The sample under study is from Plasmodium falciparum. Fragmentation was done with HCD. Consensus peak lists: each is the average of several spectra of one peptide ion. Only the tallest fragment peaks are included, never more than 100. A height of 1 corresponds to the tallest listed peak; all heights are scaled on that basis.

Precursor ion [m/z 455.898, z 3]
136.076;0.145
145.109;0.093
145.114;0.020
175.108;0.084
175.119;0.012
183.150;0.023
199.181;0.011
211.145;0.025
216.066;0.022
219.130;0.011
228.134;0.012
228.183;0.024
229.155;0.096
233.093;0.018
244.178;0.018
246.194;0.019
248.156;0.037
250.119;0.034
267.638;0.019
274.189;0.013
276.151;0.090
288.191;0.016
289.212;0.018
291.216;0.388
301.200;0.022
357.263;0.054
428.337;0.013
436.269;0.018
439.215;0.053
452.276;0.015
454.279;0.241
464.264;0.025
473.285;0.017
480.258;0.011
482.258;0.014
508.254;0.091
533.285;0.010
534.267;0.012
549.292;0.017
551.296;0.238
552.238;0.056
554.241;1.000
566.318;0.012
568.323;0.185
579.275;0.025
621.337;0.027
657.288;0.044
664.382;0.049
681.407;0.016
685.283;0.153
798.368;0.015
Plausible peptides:
#1 (+144.10)-MYDMLNYK(+144.10): 99%
PTMs: an iTRAQ 4-plex tag on the N-terminus and an iTRAQ 4-plex tag on K8 | Molecular formula: C56[13C]6H96N12[15N]2O16S2 | Bonds covered: 7 of 7 | From protein: Cytoadherence-linked asexual protein 3.1 (CLAG3.1, O77310) | Residues: 1050-1057 | Order not fixed by the main ion series: none
Ions assigned: 136.076 imm Y, 145.109 tag ion, 219.130 y2-NH3++, 228.134 int(LN), 248.156 a1, 274.189 y1-NH3, 276.151 b1, 291.216 y1, 436.269 y2-H2O, 439.215 b2, 454.279 y2, 551.296 y3-NH3, 554.241 b3, 568.323 y3, 657.288 a4, 664.382 y4-NH3, 681.407 y4, 685.283 b4, 798.368 b5